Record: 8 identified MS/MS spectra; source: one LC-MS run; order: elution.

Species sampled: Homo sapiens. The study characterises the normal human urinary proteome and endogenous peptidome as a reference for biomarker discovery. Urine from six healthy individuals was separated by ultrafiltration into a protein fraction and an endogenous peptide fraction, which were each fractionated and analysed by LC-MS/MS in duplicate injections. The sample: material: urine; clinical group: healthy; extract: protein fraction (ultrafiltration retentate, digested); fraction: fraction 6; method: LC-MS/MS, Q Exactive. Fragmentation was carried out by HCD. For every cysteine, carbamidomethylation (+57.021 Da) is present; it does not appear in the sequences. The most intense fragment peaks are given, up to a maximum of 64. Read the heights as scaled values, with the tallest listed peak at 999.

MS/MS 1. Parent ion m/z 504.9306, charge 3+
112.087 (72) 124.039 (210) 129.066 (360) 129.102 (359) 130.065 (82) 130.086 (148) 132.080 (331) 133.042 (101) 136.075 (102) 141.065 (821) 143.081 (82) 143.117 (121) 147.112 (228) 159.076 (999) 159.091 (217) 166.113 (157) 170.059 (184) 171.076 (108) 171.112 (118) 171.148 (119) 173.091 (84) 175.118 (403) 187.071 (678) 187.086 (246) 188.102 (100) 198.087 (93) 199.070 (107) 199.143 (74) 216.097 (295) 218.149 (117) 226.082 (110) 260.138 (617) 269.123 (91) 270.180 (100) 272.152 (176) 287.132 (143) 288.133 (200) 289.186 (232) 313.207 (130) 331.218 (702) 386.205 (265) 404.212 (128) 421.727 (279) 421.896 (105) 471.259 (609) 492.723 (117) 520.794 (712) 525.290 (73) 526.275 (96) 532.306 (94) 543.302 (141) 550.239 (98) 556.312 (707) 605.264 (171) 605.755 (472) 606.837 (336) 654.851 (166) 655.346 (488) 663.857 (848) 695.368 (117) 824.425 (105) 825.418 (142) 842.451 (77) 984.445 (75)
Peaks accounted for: 159.076 [a2] | 663.857 [y12++] | 520.794 [y9++] | 556.312 [y10++] | 331.218 [y2] | 187.071 [b2] | 471.259 [y8++] | 655.346 [y12-NH3++] | 175.118 [y1] | 606.837 [y11++] | 216.097 [internal-NT] | 421.727 [y7++] | 386.205 [y6++] | 272.152 [y4++] | 654.851 [y12-H2O++] | 166.113 [y2++] | 287.132 [internal-NTA] | 825.418 [y7-NH3] | 543.302 [y4] | 313.207 [y2-H2O] | 143.117 [internal-AV-CO] | 171.148 [internal-VV-CO] | 171.112 [internal-AV] | 270.180 [internal-AVV] | 188.102 [internal-NT-CO] | 526.275 [y4-NH3] | 198.087 [internal-NT-H2O] | 269.123 [internal-NTA-H2O] | 173.091 [internal-TA] | 842.451 [y7] | 199.143 [internal-VV] | 525.290 [y4-H2O] | 112.087 [Imm-R-NH3]
Hits:
  GENTAVVAVEPDRR (99%)
Elemental formula: C62H105N21O23 | Theoretical neutral mass: 1511.7692 Da | Share of listed intensity explained: 60% | Protein: Syndecan-1 (SDC1, P18827) | Organism: Homo sapiens

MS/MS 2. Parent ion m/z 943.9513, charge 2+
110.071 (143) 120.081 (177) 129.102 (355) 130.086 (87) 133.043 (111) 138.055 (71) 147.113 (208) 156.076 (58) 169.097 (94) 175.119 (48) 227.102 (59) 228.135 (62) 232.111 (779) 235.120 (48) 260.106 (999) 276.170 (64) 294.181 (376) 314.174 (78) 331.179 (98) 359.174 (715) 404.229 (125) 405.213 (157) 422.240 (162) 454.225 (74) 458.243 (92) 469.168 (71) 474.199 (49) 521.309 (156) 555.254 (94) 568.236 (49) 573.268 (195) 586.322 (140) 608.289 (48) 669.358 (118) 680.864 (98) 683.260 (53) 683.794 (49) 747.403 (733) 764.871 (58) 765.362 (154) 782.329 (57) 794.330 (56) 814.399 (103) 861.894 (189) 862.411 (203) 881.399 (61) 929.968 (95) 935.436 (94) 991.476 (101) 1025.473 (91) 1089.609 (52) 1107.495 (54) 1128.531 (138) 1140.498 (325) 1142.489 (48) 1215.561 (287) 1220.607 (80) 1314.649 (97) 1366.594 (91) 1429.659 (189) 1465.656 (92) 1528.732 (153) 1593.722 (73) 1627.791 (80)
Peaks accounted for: 260.106 [b2] | 232.111 [a2] | 747.403 [y6] | 359.174 [b3] | 294.181 [y2] | 129.102 [y1-H2O] | 1140.498 [b10] | 1215.561 [y10] | 147.113 [y1] | 573.268 [b5] | 861.894 [b15-H2O++] | 1429.659 [y12] | 120.081 [Imm-F] | 422.240 [y3] | 405.213 [y3-NH3] | 521.309 [y4] | 1528.732 [y13] | 110.071 [Imm-H] | 1128.531 [y9] | 404.229 [y3-H2O] | 133.043 [a1] | 814.399 [y14++] | 991.476 [y8] | 331.179 [a3] | 555.254 [b5-H2O] | 935.436 [p-NH3++] | 458.243 [b4] | 1465.656 [b13] | 1366.594 [b12] | 1025.473 [b9] | 130.086 [y1-NH3] | 1627.791 [y14] | 1593.722 [b14] | 469.168 [internal-SHED] | 276.170 [y2-H2O] | 228.135 [internal-VQ] | 227.102 [internal-PE] | 764.871 [y13++] | 683.794 [b12++] | 608.289 [y10++]
Hits:
  CVVVDVSHEDPEVQFK (99%)
Elemental formula: C82H127N21O28S | Theoretical neutral mass: 1885.8880 Da | Share of listed intensity explained: 81% | Protein: Immunoglobulin heavy constant gamma 3 (IGHG3, P01860) | Organism: Homo sapiens

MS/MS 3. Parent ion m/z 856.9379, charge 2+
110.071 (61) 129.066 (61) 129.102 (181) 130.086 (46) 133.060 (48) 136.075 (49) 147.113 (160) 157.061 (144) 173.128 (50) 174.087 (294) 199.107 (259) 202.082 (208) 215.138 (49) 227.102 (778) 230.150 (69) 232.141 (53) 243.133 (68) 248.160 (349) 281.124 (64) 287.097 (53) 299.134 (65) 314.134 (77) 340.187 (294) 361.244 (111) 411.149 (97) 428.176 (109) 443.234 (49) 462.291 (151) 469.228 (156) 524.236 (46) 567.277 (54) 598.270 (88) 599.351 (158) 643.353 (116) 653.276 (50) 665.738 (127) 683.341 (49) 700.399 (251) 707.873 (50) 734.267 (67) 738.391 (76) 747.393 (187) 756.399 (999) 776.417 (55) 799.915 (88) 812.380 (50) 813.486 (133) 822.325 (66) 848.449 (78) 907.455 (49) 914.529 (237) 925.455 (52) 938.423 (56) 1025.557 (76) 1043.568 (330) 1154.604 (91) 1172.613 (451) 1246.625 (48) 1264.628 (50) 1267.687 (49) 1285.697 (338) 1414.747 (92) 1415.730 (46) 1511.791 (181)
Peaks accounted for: 756.399 [y13++] | 227.102 [internal-PE] | 1172.613 [y10] | 248.160 [y2] | 1285.697 [y11] | 1043.568 [y9] | 174.087 [a2] | 340.187 [internal-PEL] | 199.107 [internal-PE-CO] | 700.399 [y6] | 914.529 [y8] | 202.082 [b2] | 747.393 [y13-H2O++] | 1511.791 [y13] | 129.102 [y1-H2O] | 147.113 [y1] | 599.351 [y5] | 469.228 [internal-PELE] | 462.291 [y4] | 813.486 [y7] | 643.353 [y11++] | 361.244 [y3] | 428.176 [b4] | 411.149 [b4-NH3] | 1414.747 [y12] | 1154.604 [y10-H2O] | 799.915 [y14++] | 598.270 [internal-PELEE] | 314.134 [internal-SPE] | 1025.557 [y9-H2O] | 230.150 [y2-H2O] | 243.133 [internal-EL] | 299.134 [b3] | 281.124 [b3-H2O] | 110.071 [Imm-H] | 707.873 [y12++] | 653.276 [b6-NH3] | 215.138 [internal-TL] | 1267.687 [y11-H2O] | 130.086 [y1-NH3] | 524.236 [b5-NH3]
Hits:
  NSPELEETLTHTITK (99%)
Elemental formula: C73H121N19O28 | Theoretical neutral mass: 1711.8628 Da | Share of listed intensity explained: 84% | Protein: Kininogen-1 (KNG1, P01042) | Organism: Homo sapiens

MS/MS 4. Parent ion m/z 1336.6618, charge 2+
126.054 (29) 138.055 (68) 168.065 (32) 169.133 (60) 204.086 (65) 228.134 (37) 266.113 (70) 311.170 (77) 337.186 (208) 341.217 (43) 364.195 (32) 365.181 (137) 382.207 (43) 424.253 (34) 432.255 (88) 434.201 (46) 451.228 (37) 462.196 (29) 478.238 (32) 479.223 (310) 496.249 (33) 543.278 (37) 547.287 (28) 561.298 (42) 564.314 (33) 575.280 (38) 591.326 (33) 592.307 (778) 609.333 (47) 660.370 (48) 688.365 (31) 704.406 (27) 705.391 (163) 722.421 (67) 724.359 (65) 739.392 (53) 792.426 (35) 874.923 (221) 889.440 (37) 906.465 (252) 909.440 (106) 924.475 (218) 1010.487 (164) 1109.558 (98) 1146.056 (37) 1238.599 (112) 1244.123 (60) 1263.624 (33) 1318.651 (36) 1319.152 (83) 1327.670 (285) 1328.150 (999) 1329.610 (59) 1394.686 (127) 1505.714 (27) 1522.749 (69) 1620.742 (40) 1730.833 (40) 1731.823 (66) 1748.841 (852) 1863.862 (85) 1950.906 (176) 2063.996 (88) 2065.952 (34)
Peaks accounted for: 1328.150 [p-NH3++] | 1748.841 [y15] | 592.307 [b6-NH3] | 479.223 [b5-NH3] | 906.465 [b9-H2O] | 874.923 [y15++] | 924.475 [b9] | 1950.906 [y17] | 1010.487 [y8] | 705.391 [b7-NH3] | 365.181 [b4-NH3] | 1394.686 [y12] | 1238.599 [y10] | 909.440 [y7] | 1109.558 [y9] | 2063.996 [y18] | 432.255 [y3] | 1863.862 [y16] | 311.170 [internal-PVN] | 266.113 [b3-NH3] | 1522.749 [y13] | 722.421 [b7] | 1731.823 [y15-NH3] | 724.359 [y5] | 1244.123 [y22++] | 609.333 [b6] | 341.217 [internal-NLL] | 382.207 [b4] | 561.298 [y4] | 1730.833 [y15-H2O] | 1146.056 [y20++] | 228.134 [internal-NL] | 792.426 [b8-NH3] | 424.253 [internal-PVNL] | 591.326 [b6-H2O] | 496.249 [b5] | 478.238 [b5-H2O] | 364.195 [b4-H2O] | 704.406 [b7-H2O] | 1505.714 [y13-NH3]
Hits:
  QGPVNLLSDPEQGVEVTGQYEREK (99%)
Elemental formula: C114H182N32O42 | Theoretical neutral mass: 2671.3089 Da | Share of listed intensity explained: 81% | Protein: Inter-alpha-trypsin inhibitor heavy chain H4 (ITIH4, Q14624) | Organism: Homo sapiens

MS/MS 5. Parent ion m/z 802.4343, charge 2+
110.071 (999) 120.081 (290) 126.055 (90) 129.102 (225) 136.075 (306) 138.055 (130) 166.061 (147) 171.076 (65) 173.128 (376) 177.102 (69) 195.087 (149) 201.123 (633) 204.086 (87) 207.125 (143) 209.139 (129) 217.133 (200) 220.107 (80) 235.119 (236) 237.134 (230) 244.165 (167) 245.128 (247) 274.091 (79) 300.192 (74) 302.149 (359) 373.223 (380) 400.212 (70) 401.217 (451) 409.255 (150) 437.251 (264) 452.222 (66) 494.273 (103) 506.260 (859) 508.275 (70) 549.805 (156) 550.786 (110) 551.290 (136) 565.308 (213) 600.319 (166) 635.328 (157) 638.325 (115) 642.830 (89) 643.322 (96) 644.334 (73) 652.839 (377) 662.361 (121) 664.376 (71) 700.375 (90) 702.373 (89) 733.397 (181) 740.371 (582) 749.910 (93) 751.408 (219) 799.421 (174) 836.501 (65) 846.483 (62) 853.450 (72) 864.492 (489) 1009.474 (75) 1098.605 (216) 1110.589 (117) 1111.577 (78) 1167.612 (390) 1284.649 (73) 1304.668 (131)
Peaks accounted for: 110.071 [Imm-H] | 506.260 [y5] | 201.123 [b2] | 740.371 [y7] | 864.492 [b9] | 401.217 [internal-PFGV] | 1167.612 [y12] | 652.839 [y13++] | 173.128 [a2] | 302.149 [internal-PFG] | 120.081 [Imm-F] | 437.251 [b4] | 245.128 [internal-PF] | 235.119 [internal-PH] | 237.134 [internal-VH] | 751.408 [b8] | 1098.605 [b11] | 217.133 [internal-PF-CO] | 733.397 [b8-H2O] | 635.328 [internal-PHPFGV] | 549.805 [b11++] | 409.255 [a4] | 195.087 [internal-HG] | 207.125 [internal-PH-CO] | 551.290 [b6] | 1304.668 [y13] | 209.139 [internal-VH-CO] | 1110.589 [y11] | 638.325 [b7] | 494.273 [b5] | 643.322 [y6] | 749.910 [b15++] | 700.375 [b14++] | 702.373 [y14++] | 300.192 [b3] | 853.450 [y8] | 836.501 [a9] | 846.483 [b9-H2O]
Hits:
  TVVHGGSLIPHPFGVS (99%)
Elemental formula: C74H114N20O20 | Theoretical neutral mass: 1602.8518 Da | Share of listed intensity explained: 75% | Protein: Low-density lipoprotein receptor-related protein 2 (LRP2, P98164) | Organism: Homo sapiens

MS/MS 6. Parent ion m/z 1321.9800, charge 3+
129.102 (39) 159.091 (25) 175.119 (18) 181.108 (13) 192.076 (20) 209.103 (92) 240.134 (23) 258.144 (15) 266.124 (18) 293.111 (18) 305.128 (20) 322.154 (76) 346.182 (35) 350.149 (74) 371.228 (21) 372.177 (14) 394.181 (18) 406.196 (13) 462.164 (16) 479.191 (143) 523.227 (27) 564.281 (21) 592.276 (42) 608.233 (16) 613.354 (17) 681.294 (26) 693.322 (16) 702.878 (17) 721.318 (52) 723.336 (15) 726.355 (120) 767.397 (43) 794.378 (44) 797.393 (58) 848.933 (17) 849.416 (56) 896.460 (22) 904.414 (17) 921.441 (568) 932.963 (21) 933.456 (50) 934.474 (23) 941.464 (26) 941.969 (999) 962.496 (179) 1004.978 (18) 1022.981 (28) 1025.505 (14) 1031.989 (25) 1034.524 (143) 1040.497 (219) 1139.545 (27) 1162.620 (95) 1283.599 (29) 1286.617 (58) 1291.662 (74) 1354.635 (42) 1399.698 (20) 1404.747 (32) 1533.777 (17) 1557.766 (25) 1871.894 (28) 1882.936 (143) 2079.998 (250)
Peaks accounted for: 2079.998 [y19] | 1040.497 [y19++] | 726.355 [y6] | 1286.617 [y11] | 797.393 [y7] | 1871.894 [y17] | 1139.545 [y10] | 1557.766 [y14] | 1031.989 [y19-NH3++] | 896.460 [y8] | 1399.698 [y12] | 1004.978 [y18++] | 175.119 [y1] | 266.124 [internal-AHG] | 394.181 [internal-AHGQ] | 1025.505 [y9]
Hits:
  [Carbamyl]-SCNISNAFSHVNIKLRAHGQESAIFNEVAPGYFSR (90%)
Elemental formula: C173H263N53O53S | Theoretical neutral mass: 3962.9235 Da | Share of listed intensity explained: 21% | Protein: Secreted and transmembrane protein 1 (SECTM1, Q8WVN6) | Organism: Homo sapiens

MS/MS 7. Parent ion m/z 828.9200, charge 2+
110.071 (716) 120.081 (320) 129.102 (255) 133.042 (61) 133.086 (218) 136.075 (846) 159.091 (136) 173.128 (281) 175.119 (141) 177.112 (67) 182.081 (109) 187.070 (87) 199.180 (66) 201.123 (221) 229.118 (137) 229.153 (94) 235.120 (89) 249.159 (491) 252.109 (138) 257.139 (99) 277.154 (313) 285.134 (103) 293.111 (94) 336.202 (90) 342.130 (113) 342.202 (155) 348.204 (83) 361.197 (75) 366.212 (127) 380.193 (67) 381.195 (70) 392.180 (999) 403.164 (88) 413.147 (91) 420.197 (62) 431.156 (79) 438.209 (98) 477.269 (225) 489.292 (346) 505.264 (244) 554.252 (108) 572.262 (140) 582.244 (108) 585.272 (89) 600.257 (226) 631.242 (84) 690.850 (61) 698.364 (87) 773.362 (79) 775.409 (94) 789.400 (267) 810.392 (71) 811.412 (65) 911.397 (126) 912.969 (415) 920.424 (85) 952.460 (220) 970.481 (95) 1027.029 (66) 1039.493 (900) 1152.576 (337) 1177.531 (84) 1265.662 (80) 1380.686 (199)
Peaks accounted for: 392.180 [b3] | 1039.493 [y8] | 136.075 [Imm-Y] | 249.159 [a2] | 489.292 [y3] | 1152.576 [y9] | 277.154 [b2] | 173.128 [internal-IS-CO] | 789.400 [y6] | 129.102 [y1-H2O] | 505.264 [b4] | 477.269 [a4] | 201.123 [internal-IS] | 952.460 [y7] | 1380.686 [y11] | 342.202 [internal-LDL] | 229.118 [internal-LD] | 159.091 [Imm-W] | 1265.662 [y10] | 690.850 [y11++]
Hits:
  YLDLISYGQDWRK (99%)
Elemental formula: C77H113N19O22 | Theoretical neutral mass: 1655.8308 Da | Share of listed intensity explained: 55% | Protein: Beta-hexosaminidase subunit beta (HEXB, P07686) | Organism: Homo sapiens

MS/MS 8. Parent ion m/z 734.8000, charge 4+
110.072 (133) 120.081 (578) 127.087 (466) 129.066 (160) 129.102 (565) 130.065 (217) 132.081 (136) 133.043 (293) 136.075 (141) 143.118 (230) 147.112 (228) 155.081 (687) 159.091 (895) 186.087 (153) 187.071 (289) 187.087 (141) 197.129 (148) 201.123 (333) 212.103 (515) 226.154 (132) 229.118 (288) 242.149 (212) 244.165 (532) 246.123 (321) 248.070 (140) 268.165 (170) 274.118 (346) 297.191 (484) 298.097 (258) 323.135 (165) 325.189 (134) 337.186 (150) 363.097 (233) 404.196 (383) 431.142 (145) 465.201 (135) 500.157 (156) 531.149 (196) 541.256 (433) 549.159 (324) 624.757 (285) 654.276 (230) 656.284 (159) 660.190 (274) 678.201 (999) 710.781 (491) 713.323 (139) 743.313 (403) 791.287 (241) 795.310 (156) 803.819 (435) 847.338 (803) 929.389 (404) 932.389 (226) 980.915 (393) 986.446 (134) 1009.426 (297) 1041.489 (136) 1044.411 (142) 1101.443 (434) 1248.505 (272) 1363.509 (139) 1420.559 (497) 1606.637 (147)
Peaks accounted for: 678.201 [b6] | 159.091 [Imm-W] | 847.338 [y14++] | 155.081 [internal-GP] | 120.081 [Imm-F] | 129.102 [y1-H2O] | 244.165 [y2] | 212.103 [internal-GPG] | 1420.559 [y12] | 710.781 [y12++] | 127.087 [internal-GP-CO] | 803.819 [y13++] | 1101.443 [y9] | 541.256 [y4] | 929.389 [y7] | 743.313 [y6] | 980.915 [y17++] | 404.196 [y3] | 274.118 [internal-SW] | 201.123 [internal-LS] | 549.159 [b5] | 246.123 [internal-SW-CO] | 1009.426 [y18++] | 133.043 [a1] | 187.071 [internal-GE] | 624.757 [y10++] | 660.190 [b6-H2O] | 1248.505 [y10] | 298.097 [internal-HC] | 791.287 [b7] | 363.097 [b3] | 654.276 [y17+++] | 147.112 [y1] | 932.389 [y16++] | 242.149 [internal-LQ] | 531.149 [b5-H2O] | 268.165 [internal-PGL] | 656.284 [y5] | 500.157 [internal-SDHC] | 795.310 [y13-NH3++] | 186.087 [internal-QG] | 1606.637 [y13] | 431.142 [internal-DGEE] | 1044.411 [y8] | 248.070 [b2] | 465.201 [y7++] | 325.189 [internal-GPGL] | 110.072 [Imm-H] | 226.154 [y2-H2O]
Hits:
  CSDGEELQGPGLSWGDFGDWSDHCPK (99%)
Elemental formula: C125H174N34O45S2 | Theoretical neutral mass: 2935.1814 Da | Share of listed intensity explained: 86% | Protein: Vitelline membrane outer layer protein 1 homolog (VMO1, Q7Z5L0) | Organism: Homo sapiens